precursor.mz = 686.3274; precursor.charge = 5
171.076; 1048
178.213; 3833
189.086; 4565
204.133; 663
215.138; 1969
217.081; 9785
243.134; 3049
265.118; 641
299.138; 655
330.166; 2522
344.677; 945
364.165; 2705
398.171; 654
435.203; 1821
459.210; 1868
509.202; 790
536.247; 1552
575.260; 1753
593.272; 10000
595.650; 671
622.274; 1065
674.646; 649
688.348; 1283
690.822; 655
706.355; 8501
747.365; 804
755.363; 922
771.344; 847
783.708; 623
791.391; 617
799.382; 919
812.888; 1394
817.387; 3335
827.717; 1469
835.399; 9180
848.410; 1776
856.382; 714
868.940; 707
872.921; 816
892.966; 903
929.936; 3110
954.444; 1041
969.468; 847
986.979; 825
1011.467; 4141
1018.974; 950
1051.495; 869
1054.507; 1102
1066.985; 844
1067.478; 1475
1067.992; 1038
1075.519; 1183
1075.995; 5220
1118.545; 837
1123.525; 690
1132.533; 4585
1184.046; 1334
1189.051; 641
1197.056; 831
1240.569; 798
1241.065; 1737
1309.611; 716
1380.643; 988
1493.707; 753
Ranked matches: {"SEIEYYAMLAK[+114.0429]TGVHHYSGNNIELGTAC[+57.0215]GK": 0.90}
Elemental formula: C148H227N41O49S2; Share of listed intensity explained: 57%; Bonds covered: 14 of 29; Precursor neutral mass: 3426.601 Da; Order not fixed by the main ion series: S1-E2, Y6-A7, M8-Y17, S18-N21, G29-K30
Assigned peaks: 204.133 -> y2 | 364.165 -> y3 | 435.203 -> y4 | 536.247 -> y5 | 593.272 -> y6 | 706.355 -> y7 | 835.399 -> y8 | 217.081 -> b2 | 330.166 -> b3 | 459.210 -> b4 | 622.274 -> b5 | 856.382 -> b7 | 1054.507 -> b17²⁺ | 1240.569 -> b21²⁺ | 575.260 -> y6-H2O | 688.348 -> y7-H2O | 344.677 -> y7-H2O²⁺ | 817.387 -> y8-H2O | 189.086 -> a2 | 215.138 -> internal EI-CO | 243.134 -> internal EI | 398.171 -> internal YYA | 1241.065 -> b21²⁺+i

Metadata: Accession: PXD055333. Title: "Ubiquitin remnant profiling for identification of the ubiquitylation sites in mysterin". In terms of species, the sample is from Homo sapiens. Sample conditions: strain: HEK293T; material: cells; genotype: mysterin ATPase mutant (K2426A/K2775A) overexpression; extract: K-ε-GG ubiquitin remnant peptide enrichment. Protease used: trypsin. The measurements used Orbitrap Fusion Lumos as the mass spectrometer and HCD for fragmentation.